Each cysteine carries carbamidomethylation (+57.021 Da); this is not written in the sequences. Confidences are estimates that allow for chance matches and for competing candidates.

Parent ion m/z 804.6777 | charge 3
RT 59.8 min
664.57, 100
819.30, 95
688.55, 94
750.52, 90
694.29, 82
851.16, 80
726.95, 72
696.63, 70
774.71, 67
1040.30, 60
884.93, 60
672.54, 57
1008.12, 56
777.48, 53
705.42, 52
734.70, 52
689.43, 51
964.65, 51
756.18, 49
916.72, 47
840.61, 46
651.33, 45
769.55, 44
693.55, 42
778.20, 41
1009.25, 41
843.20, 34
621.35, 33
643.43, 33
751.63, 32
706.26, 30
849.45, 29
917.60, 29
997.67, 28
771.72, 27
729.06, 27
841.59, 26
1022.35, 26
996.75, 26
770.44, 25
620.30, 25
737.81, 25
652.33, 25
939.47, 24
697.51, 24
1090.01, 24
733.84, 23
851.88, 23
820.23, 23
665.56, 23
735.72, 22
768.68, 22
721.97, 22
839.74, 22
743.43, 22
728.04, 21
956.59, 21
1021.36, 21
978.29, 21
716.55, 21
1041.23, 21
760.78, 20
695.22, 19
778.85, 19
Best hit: FSVSCMHGDM(+15.99)PQAERDEIMR (weak, 45%) or FSVSCMHGDMPQAERDEIM(+15.99)R (very weak, 25%) or FSVSCM(+15.99)HGDMPQAERDEIMR (very weak, 15%)
The peaks do not settle the modification site.
Species: Trypanosoma cruzi
Observed mass: 2411.011 Da
Labelled peaks, taking the likeliest candidate:
- y6, 819.30
- y11++, 696.63
- y14++, 851.16
- y15++, 916.72
- y16++, 996.75
- y17++, 1040.30
- b7, 849.45
- b9, 1021.36
- b17++, 997.67
- y6 iso1, 820.23

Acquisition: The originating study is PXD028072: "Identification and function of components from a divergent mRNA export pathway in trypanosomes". The sample is from Trypanosoma cruzi Dm28c. Affinity-purified proteins were run into 4–12% NuPAGE gel, silver-stained, excised and digested in-gel with trypsin; peptides were analysed by nano LC-MS/MS on C18 with an Orbitrap (data-dependent CID). Sample conditions: strain: Dm28c; treatment: pull-down bait TceIF4AIII. Enzyme: trypsin. MS used: LTQ Orbitrap XL ETD. The fragment scans are low resolution (about ±0.5 m/z).